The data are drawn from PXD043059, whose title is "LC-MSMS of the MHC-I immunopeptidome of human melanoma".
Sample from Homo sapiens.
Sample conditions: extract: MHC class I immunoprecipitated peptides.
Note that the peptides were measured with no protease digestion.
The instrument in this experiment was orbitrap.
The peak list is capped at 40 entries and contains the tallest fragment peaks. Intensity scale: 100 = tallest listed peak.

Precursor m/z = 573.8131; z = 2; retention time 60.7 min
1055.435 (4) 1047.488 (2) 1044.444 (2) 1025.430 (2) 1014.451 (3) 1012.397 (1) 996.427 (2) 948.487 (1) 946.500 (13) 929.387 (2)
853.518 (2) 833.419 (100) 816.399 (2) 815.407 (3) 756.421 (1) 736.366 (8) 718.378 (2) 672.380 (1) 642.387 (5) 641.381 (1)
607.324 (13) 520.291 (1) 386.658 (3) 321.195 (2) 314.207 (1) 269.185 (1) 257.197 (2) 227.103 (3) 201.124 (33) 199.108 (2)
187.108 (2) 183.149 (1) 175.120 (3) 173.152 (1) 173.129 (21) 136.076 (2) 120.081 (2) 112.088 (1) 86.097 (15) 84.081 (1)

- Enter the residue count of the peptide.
  A total of 10 residues.

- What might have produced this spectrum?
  {"TVIPESTIMR": "99%"}

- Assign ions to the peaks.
  y1 175.120
y4 520.291
y5 607.324
y6 736.366
y7 833.419
y8 946.500
b2 201.124
b3 314.207
y7-18 815.407
y7-17 816.399
a2 173.129
internal PE-28 199.108
internal PE 227.103
Imm-L/I 86.097
Imm-R-17 112.088

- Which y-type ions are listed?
  y1, y4, y5, y6, y7 and y8.